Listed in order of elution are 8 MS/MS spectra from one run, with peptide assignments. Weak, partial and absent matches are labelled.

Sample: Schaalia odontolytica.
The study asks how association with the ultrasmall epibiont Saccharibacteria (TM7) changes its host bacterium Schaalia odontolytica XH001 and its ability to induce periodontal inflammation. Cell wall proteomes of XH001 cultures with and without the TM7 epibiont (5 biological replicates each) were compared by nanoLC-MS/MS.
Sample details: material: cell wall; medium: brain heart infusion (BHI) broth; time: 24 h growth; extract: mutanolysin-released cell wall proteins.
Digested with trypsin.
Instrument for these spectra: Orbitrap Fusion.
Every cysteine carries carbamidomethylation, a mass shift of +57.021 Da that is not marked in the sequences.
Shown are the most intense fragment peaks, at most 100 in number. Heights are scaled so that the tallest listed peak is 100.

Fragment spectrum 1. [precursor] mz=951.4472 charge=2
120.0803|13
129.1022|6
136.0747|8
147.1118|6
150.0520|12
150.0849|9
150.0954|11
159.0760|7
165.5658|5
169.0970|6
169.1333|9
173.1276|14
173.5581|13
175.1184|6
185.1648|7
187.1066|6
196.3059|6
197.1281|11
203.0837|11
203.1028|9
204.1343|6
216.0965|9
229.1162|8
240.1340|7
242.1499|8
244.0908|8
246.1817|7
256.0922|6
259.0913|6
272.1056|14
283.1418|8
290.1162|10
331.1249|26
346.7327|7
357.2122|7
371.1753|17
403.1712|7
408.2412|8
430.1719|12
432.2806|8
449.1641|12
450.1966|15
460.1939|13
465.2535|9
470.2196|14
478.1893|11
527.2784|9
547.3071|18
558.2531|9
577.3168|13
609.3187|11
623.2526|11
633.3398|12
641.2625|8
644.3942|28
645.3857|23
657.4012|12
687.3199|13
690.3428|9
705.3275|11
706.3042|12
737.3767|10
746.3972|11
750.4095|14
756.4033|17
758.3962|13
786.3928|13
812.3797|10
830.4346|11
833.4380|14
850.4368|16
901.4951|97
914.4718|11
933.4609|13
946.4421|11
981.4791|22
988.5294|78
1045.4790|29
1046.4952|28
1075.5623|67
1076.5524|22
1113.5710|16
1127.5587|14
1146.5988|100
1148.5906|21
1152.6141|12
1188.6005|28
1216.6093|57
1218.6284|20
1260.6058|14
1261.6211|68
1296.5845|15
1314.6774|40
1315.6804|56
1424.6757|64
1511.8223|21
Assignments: y1 +K (147.1118), y2 +V (246.1817), y4 +SV (432.2806), y5 +D (547.3071), y9 (901.4951), y10 +S (988.5294), y11 +S (1075.5623), y12 +A (1146.5988), y13 +D (1261.6211), y14 +Y (1424.6757), y15(2+) +F (786.3928), b2 +TG (159.0760), b3 +G (216.0965), b4 +D (331.1249), b5 +F (478.1893), b6 +Y (641.2625), y1-H2O (129.1022), b6-H2O (623.2526), a5 (450.1966), PSAVD internal (470.2196), Imm-F (120.0803), Imm-Y (136.0747)
Likeliest peptide: TGGDFYDASSPSAVDSVVK [0.99]

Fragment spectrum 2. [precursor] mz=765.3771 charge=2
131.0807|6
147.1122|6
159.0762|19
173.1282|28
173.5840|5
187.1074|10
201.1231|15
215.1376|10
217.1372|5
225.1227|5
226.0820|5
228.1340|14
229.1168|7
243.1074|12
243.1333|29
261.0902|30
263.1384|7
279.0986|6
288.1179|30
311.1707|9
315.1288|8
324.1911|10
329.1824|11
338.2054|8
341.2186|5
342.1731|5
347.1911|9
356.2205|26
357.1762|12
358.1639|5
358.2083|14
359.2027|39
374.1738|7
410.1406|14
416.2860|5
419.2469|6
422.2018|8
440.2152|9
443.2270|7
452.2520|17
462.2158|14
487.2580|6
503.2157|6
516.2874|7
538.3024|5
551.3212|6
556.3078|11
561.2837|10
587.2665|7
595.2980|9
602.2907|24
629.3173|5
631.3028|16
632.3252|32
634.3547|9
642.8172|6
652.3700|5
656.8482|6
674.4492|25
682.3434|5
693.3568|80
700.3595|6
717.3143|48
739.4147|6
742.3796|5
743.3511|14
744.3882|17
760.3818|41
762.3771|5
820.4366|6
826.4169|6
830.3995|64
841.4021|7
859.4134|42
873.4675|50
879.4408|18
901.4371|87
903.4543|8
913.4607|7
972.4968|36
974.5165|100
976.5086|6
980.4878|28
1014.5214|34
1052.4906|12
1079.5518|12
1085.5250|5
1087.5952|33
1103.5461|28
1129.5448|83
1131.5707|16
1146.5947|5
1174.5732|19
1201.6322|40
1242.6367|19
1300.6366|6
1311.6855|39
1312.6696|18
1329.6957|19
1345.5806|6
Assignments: y3 +PSR (359.2027), y5 +QD (602.2907), y6 +D (717.3143), y7 +I (830.3995), y8 +A (901.4371), y9 +L (1014.5214), y10 +D (1129.5448), y11 +I (1242.6367), b2 +SA (159.0762), b3 +E (288.1179), b6 +IDL (629.3173), b7 +A (700.3595), y3-NH3 (342.1731), b7-H2O (682.3434), a2 (131.0807), IDQ internal (357.1762)
Likeliest peptide: SAEIDLAIDQDPSR [0.99]

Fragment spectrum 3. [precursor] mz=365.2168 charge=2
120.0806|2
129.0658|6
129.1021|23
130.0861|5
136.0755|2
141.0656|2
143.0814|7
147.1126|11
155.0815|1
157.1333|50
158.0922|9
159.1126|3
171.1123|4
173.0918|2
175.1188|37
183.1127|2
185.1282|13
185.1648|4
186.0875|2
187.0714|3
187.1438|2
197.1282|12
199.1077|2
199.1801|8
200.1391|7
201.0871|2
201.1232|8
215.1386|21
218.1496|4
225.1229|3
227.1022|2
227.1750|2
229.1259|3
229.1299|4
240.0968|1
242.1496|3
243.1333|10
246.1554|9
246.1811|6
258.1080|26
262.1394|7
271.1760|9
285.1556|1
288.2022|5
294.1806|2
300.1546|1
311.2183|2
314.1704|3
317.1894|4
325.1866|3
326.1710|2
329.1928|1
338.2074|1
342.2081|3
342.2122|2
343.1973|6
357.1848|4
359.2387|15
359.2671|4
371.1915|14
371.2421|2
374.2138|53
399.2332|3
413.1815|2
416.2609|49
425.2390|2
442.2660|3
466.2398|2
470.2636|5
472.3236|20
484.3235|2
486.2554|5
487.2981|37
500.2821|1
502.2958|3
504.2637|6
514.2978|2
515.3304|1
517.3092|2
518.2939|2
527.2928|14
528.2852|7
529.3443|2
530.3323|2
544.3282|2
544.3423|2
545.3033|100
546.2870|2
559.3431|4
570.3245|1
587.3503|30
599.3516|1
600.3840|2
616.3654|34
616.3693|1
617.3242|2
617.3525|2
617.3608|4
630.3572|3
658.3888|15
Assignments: y1 +R (175.1188), y2 +L (288.2022), y3 +A (359.2387), y4 +G (416.2609), y5 +E (545.3033), y6 +L (658.3888), b2 +AL (185.1282), b3 +E (314.1704), b4 +G (371.1915), y1-NH3 (158.0922), y2-NH3 (271.1760), y3-NH3 (342.2122), y4-NH3 (399.2332), y5-H2O (527.2928), a2 (157.1333), a4 (343.1973), GA internal (129.0658), EG internal (187.0714), LE-CO internal (215.1386), LE-H2O internal (225.1229), EGA-H2O internal (240.0968), GAL internal (242.1496), LE internal (243.1333), EGA internal (258.1080), LEG internal (300.1546)
Likeliest peptide: ALEGALR [0.55]; else ALEGAIR [0.35]
The sequence fits with Ile and with Leu.

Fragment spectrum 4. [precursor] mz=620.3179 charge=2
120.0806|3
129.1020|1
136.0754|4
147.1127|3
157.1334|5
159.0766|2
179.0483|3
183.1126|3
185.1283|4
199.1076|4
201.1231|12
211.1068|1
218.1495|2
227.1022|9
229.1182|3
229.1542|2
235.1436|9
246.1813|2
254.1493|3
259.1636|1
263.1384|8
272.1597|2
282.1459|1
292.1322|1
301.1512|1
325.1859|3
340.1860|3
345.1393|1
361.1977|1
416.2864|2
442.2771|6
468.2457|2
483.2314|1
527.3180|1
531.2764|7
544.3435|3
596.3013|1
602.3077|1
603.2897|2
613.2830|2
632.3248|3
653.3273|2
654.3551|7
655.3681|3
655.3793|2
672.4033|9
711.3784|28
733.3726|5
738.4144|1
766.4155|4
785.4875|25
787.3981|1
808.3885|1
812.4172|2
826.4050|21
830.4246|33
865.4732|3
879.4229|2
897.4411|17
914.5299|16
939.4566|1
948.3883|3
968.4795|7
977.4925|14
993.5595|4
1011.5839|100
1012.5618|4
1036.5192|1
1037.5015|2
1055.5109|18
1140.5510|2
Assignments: y1 +K (147.1127), y2 +A (218.1495), y5 +PTD (531.2764), y6 +T (632.3248), y7 +T (733.3726), y8 +P (830.4246), y9 +F (977.4925), y10 +Y (1140.5510), b2 +VY (263.1384), y1-H2O (129.1020), y2-NH3 (201.1231), y8-H2O (812.4172), a2 (235.1436), PTTPTD internal (613.2830), Imm-F (120.0806), Imm-Y (136.0754)
Likeliest peptide: VYFPTTPTDAK [0.99]

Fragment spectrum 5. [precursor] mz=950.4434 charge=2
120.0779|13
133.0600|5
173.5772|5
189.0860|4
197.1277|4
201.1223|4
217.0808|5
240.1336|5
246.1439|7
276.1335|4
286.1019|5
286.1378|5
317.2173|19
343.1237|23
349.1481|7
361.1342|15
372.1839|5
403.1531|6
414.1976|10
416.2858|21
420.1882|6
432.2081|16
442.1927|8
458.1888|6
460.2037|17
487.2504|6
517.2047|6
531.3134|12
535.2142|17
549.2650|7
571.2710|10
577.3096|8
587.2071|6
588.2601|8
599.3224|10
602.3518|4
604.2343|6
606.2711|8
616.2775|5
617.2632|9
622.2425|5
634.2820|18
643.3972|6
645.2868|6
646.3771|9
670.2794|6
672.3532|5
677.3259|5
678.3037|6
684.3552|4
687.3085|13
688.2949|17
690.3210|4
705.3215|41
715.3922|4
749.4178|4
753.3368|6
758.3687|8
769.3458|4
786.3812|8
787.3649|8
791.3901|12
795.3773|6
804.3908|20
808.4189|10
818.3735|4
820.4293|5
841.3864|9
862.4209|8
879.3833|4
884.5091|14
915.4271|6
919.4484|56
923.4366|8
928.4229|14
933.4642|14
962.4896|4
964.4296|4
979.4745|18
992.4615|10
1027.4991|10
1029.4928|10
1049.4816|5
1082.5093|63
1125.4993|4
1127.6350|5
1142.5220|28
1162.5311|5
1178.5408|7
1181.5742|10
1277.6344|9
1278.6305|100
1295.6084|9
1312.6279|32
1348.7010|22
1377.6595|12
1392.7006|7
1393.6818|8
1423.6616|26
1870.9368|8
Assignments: y5 (549.2650), y6 +E (678.3037), y7 +L (791.3901), y8 +A (862.4209), y9 +G (919.4484), y10 +Y (1082.5093), y11 +V (1181.5742), y12 +P (1278.6305), y13 +N (1392.7006), b6 (622.2425), b8 +PV (818.3735), b6-H2O (604.2343), SDGT internal (361.1342), Imm-F (120.0779)
Likeliest peptide: FSDGTNPVYGALEEGSTR [0.98]

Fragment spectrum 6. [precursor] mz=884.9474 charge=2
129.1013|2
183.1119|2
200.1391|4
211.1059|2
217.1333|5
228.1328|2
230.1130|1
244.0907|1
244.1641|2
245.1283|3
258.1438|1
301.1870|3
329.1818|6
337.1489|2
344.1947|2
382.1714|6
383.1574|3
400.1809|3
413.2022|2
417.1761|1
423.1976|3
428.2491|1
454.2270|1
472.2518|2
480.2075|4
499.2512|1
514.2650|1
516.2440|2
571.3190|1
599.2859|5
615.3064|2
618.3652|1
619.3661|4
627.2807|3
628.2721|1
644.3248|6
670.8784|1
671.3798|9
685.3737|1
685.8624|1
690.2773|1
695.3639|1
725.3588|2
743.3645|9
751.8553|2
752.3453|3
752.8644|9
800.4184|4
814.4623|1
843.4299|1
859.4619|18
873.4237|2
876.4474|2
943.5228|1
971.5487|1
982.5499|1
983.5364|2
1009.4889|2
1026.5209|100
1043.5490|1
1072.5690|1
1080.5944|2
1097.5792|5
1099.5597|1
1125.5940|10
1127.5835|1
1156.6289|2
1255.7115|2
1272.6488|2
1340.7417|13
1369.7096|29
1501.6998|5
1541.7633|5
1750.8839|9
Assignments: y6 (671.3798), y7 +E (800.4184), y9 +PE (1026.5209), y10 +V (1125.5940), y11 +F (1272.6488), y12 +P (1369.7096), y14 +GD (1541.7633), b2 +QV (228.1328), b4 +GD (400.1809), b7 +PFV (743.3645), y9-NH3 (1009.4889), b2-NH3 (211.1059), b4-H2O (382.1714), b4-NH3 (383.1574), b5-NH3 (480.2075), b6-NH3 (627.2807), b7-H2O (725.3588), a2 (200.1391), p-NH3(2+) (876.4474), PF-CO internal (217.1333), TQ internal (230.1130), PF internal (245.1283), PFV internal (344.1947), GDPF internal (417.1761)
Likeliest peptide: QVGDPFVPEEPTQAVR [0.90]

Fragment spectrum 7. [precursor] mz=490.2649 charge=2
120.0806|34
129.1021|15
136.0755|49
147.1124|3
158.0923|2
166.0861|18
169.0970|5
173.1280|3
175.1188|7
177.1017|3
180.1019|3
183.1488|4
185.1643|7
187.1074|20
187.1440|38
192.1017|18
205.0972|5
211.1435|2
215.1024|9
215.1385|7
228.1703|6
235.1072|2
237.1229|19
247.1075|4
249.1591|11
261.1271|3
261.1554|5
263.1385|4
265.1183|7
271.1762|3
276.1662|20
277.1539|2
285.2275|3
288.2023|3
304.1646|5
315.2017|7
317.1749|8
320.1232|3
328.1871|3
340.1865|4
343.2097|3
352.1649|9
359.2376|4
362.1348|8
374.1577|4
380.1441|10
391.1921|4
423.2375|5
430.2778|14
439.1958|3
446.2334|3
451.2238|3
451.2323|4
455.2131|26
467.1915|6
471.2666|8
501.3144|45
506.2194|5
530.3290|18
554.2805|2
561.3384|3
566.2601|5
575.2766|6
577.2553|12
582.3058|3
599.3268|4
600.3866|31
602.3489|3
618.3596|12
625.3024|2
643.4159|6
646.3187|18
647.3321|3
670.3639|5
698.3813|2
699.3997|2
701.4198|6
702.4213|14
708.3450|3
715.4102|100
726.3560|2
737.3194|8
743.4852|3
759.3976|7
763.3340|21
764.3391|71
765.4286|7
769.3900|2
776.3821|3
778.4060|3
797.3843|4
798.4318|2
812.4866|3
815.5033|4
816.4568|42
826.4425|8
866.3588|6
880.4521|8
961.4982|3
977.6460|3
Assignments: y1 +R (175.1188), y2 +L (288.2023), y3 +A (359.2376), y4 +A (430.2778), y5 +A (501.3144), y6 +V (600.3866), y7 +D (715.4102), y8 +T (816.4568), b2 +YT (265.1183), b3 +D (380.1441), y1-NH3 (158.0923), y2-NH3 (271.1762), y7-NH3 (698.3813), b2-H2O (247.1075), b3-H2O (362.1348), a2 (237.1229), Imm-Y (136.0755)
Likeliest peptide: YTDVAAALR [0.99]

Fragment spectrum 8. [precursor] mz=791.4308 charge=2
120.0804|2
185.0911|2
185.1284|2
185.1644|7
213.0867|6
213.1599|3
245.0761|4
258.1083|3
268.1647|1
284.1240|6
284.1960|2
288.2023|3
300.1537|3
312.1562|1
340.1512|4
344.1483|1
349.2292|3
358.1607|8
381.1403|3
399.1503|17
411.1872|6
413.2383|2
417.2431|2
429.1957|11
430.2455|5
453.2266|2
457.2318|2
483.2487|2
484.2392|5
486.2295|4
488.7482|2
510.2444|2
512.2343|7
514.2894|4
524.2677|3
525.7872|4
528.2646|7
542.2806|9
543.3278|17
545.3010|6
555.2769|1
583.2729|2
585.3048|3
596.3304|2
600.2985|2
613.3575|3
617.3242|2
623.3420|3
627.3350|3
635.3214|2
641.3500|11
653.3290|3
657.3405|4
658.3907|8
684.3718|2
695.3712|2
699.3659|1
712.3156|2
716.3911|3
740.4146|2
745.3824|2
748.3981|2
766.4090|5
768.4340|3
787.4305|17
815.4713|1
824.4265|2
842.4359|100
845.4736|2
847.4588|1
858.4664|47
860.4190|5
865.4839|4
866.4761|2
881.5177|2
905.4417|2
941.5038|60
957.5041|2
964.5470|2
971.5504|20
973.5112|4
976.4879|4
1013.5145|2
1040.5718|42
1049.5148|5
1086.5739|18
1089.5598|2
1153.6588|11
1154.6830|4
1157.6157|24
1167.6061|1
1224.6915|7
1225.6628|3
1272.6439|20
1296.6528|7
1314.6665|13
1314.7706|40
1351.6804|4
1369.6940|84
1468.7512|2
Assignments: y5 (543.3278), y7 +SD (745.3824), y8 +P (842.4359), y9 +V (941.5038), y10 +V (1040.5718), y11 +L (1153.6588), y12 +A (1224.6915), b2 +ED (245.0761), b3 +I (358.1607), b4 +A (429.1957), b5 +L (542.2806), b6 +V (641.3500), b7 +V (740.4146), y8-H2O (824.4265), b3-H2O (340.1512), b4-H2O (411.1872), b5-H2O (524.2677), b6-H2O (623.3420), a5 (514.2894), a6 (613.3575), ALV internal (284.1960), DIA internal (300.1537), DIAL internal (413.2383)
Likeliest peptide: EDIALVVPSDIPASR [0.99]